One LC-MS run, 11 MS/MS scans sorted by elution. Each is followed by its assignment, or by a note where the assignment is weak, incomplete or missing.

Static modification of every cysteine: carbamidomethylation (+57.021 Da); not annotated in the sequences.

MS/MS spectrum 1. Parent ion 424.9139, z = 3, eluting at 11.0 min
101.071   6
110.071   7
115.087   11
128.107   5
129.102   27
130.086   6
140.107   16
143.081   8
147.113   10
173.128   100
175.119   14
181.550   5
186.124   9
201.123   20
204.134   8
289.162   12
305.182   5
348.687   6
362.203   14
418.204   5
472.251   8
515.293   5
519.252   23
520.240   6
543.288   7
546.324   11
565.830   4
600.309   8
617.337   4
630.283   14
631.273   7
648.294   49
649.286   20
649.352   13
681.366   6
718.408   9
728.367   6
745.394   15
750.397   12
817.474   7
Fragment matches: 101.07 = imm(Q), 115.09 = a2, 129.10 = y1-H2O, 130.09 = y1-NH3, 143.08 = b2, 147.11 = y1, 565.83 = y11++, 718.41 = y6, 817.47 = y7
First choice: AAGAGKVTK(prop)SAQK
Chance of being right: 0.35

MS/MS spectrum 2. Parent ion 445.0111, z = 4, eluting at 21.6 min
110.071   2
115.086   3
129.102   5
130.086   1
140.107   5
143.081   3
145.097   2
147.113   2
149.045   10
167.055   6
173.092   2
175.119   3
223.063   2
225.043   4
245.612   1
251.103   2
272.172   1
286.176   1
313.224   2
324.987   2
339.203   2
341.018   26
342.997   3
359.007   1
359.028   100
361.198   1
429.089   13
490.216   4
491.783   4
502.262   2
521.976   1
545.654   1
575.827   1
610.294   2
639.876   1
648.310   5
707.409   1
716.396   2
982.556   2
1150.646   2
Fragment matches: 115.09 = a2, 129.10 = y1-H2O, 130.09 = y1-NH3, 143.08 = b2, 147.11 = y1, 491.78 = y8++, 521.98 = y13+++, 545.65 = y14+++, 575.83 = y10++, 639.88 = y11++, 707.41 = b7-NH3, 982.56 = y8, 1150.65 = y10
First choice: AAATK(prop)KPAPEKK(prop)PAEK
Chance of being right: 0.20
Other candidates: AAATK(prop)KPAPEK(prop)KPAEK, 0.15
The site of the modification is ambiguous.

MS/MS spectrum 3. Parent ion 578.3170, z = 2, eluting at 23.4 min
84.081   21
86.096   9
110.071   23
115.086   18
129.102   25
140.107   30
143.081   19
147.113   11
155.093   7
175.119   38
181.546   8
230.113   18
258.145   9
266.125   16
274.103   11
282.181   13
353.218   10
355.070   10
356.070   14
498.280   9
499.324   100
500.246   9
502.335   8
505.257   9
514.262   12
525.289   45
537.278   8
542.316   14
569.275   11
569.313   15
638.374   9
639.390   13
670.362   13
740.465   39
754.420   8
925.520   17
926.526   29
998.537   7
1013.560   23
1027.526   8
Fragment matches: -
First choice: no peptide assigned

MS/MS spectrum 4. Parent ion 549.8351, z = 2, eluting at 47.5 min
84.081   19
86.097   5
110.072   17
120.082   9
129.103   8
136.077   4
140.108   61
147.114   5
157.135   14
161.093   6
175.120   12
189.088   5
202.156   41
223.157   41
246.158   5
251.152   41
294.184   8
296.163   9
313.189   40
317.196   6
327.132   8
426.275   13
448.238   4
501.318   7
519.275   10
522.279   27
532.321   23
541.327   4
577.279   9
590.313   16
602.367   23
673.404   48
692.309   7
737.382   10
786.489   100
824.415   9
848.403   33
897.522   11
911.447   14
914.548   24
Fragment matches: 86.10 = imm(L/I), 157.14 = a1, 175.12 = y1, 246.16 = y2, 296.16 = b2-NH3, 313.19 = b2, 317.20 = y3, 426.28 = b3, 501.32 = y4, 541.33 = parent-NH3++, 602.37 = y5, 673.40 = y6, 786.49 = y7, 897.52 = y8-NH3, 914.55 = y8
First choice: K(prop)QLATK(prop)AAR
Chance of being right: 0.90

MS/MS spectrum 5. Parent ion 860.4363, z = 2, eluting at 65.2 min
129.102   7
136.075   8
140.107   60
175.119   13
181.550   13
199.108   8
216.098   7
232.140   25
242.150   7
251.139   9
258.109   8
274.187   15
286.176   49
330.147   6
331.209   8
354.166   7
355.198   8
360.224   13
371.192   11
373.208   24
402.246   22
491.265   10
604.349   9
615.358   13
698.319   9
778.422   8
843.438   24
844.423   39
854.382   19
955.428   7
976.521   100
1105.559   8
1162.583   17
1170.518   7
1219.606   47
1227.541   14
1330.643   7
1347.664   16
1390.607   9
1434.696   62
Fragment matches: 136.08 = imm(Y), 175.12 = y1, 199.11 = int PT, 216.10 = int SQ, 232.14 = y2, 286.18 = b2, 331.21 = y3, 355.20 = b3-H2O, 373.21 = b3, 402.25 = y4, 615.36 = y6, 778.42 = y7, 976.52 = y9, 1105.56 = y10, 1162.58 = y11, 1219.61 = y12, 1330.64 = y13-NH3, 1347.66 = y13, 1434.70 = y14
First choice: TK(prop)SQGGEPTYNVAVGR
Chance of being right: 0.90

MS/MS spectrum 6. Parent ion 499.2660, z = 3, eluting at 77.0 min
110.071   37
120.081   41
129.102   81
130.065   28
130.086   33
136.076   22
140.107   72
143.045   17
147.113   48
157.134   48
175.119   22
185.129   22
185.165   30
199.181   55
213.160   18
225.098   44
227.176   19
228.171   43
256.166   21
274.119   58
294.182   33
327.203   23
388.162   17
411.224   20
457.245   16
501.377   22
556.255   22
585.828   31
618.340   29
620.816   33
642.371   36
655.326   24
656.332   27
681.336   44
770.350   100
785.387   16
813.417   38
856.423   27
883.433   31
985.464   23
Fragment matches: 129.10 = y1-H2O, 130.09 = y1-NH3, 136.08 = imm(Y), 147.11 = y1, 157.13 = a1, 228.17 = a2, 256.17 = b2, 327.20 = b3, 411.22 = y3, 620.82 = y11++, 656.33 = y12++, 785.39 = y6, 856.42 = y7, 985.46 = y8
First choice: K(prop)AAALEAMKDYTK
Chance of being right: 0.80
Other candidates: (prop)-KAAALEAMKDYTK, 0.10
The site of the modification is ambiguous.

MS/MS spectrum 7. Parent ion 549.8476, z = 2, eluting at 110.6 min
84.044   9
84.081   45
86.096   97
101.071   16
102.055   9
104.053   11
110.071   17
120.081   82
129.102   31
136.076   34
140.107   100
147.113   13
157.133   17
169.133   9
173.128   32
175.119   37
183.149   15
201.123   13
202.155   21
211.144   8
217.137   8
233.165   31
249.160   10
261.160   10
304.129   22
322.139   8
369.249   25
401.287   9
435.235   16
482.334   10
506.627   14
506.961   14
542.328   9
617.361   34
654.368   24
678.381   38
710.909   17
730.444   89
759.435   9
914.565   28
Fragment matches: 84.04 = imm(E-H2O), 86.10 = imm(L/I), 102.06 = imm(E), 157.13 = a1, 175.12 = y1, 369.25 = b2, 401.29 = y3, 482.33 = b3, 617.36 = y5, 730.44 = y6, 914.57 = y7
First choice: K(prop)K(prop)LSELLR
Chance of being right: 0.85

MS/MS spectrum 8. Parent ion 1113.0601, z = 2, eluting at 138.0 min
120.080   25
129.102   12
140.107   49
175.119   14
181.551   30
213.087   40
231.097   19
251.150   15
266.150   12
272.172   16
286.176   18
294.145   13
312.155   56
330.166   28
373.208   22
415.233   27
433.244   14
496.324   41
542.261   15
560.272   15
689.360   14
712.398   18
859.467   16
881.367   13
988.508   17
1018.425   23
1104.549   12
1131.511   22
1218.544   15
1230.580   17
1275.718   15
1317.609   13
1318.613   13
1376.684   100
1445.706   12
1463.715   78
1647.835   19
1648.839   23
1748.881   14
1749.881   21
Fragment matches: 120.08 = imm(F), 129.10 = y1-H2O, 213.09 = b2-H2O, 231.10 = b2, 251.15 = int HL, 286.18 = int TK(prop), 312.16 = b3-H2O, 330.17 = b3, 373.21 = int TK(prop)S, 415.23 = int FTK(prop)-H2O, 433.24 = int FTK(prop), 496.32 = y4, 560.27 = b5-H2O, 712.40 = y6, 859.47 = y7, 988.51 = y8, 1104.55 = parent-NH3++, 1376.68 = y11, 1445.71 = y12-H2O, 1463.72 = y12, 1647.84 = y13, 1648.84 = y13 M+1, 1748.88 = y14, 1749.88 = y14 M+1
First choice: ETVFTK(prop)SPYQEFTDHLVK
Chance of being right: 0.90

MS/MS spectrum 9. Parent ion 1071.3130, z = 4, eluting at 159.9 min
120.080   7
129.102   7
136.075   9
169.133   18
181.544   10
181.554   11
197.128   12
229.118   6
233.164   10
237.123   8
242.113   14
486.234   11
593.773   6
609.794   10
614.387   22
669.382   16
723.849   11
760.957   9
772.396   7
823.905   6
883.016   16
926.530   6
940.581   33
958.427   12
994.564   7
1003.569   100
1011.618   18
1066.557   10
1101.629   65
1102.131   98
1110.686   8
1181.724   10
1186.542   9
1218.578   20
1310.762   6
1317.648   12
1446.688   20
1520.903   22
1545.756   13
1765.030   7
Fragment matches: 120.08 = imm(F), 129.10 = y1-H2O, 136.08 = imm(Y), 169.13 = int VP-CO, 197.13 = int VP, 229.12 = int EV, 233.16 = a2, 242.11 = int PGS, 486.23 = int PGSPF, 609.79 = b10++, 614.39 = y5, 669.38 = y19+++, 723.85 = b12++, 760.96 = y14++, 772.40 = b6, 823.91 = b14++, 883.02 = y16++, 926.53 = y17++, 940.58 = y8, 994.56 = y19-H2O++, 1003.57 = y19++, 1011.62 = y9, 1101.63 = y21++, 1102.13 = y21++ M+1, 1110.69 = y10, 1181.72 = y11, 1218.58 = b10, 1310.76 = y12, 1317.65 = b11, 1446.69 = b12, 1520.90 = y14, 1545.76 = b13, 1765.03 = y16
First choice: FLPREEGPYEVEVTYDGVPVPGSPFPLEAVAPTKPSK(prop)VK
Chance of being right: 0.35

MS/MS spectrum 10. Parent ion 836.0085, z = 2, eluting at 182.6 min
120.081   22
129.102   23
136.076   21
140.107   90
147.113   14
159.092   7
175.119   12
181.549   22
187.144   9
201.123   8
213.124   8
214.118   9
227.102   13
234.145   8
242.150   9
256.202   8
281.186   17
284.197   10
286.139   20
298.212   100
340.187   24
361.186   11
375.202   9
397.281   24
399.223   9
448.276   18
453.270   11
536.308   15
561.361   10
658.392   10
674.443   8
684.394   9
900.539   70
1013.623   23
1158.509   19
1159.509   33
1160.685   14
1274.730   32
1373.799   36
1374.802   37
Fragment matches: 120.08 = imm(F), 129.10 = y1-H2O, 147.11 = y1, 201.12 = int LS, 214.12 = int VN, 227.10 = int PE, 234.15 = y2, 256.20 = int K(prop)V-CO, 281.19 = b2-NH3, 284.20 = int K(prop)V, 298.21 = b2, 340.19 = int LPE, 361.19 = int VNF, 375.20 = int NFL, 397.28 = b3, 448.28 = y4, 453.27 = int LPEI, 561.36 = y5, 658.39 = b5, 674.44 = y6, 900.54 = y8, 1013.62 = y9, 1160.69 = y10, 1274.73 = y11, 1373.80 = y12, 1374.80 = y12 M+1
First choice: LK(prop)VNFLPEIITLSK
Chance of being right: 0.90

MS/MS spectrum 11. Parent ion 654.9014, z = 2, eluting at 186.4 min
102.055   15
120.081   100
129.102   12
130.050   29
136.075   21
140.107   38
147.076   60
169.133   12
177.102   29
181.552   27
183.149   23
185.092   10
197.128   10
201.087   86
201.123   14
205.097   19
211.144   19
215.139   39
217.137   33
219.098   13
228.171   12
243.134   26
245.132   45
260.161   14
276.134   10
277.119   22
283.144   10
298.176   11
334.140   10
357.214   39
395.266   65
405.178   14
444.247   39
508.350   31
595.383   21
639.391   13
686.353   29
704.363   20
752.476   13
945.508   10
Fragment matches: 130.05 = y1-NH3, 147.08 = y1, 217.14 = a2, 243.13 = y2-NH3, 245.13 = b2, 260.16 = y2, 298.18 = int ISP, 357.21 = y3, 395.27 = int PLK(prop), 444.25 = y4, 508.35 = int IPLK(prop), 595.38 = int PLK(prop)IS, 752.48 = b6
First choice: IMIPLK(prop)ISPLQ
Chance of being right: 0.90

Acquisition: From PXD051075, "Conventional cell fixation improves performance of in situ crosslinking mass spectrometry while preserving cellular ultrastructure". Organisms in this study: Escherichia coli and Homo sapiens. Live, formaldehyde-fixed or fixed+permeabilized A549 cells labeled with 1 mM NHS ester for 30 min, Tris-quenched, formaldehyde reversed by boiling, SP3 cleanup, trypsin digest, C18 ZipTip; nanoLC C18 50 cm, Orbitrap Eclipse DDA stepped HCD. Sample details: strain: A549; material: cells; treatment: no fixation; dose: 1 mM labeling reagent; time: 30 min labeling; medium: Ham's F-12K with 10% FBS. Cleaved with trypsin. The measurements used Orbitrap Eclipse as the mass spectrometer and HCD for fragmentation.